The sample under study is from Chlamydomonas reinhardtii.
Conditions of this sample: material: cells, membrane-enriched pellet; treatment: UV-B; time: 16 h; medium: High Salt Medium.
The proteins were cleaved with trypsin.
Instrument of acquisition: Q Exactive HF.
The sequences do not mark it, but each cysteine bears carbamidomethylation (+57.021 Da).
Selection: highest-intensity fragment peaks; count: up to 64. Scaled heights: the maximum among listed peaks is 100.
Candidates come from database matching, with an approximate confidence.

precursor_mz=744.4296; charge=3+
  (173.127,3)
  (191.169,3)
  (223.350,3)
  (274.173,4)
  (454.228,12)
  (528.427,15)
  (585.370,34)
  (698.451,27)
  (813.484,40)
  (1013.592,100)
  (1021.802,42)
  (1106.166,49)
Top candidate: VSLGNVLGGPQPVSLDIPLISR, probability 60% or something unlisted, probability 40%
Neutral mass: 2230.267 Da
Peak annotations:
| m/z | ion |
|---|---|
| 454.228 | b5-NH3 |
| 585.370 | y5 |
| 698.451 | y6 |
| 813.484 | y7 |
| 1013.592 | y9 |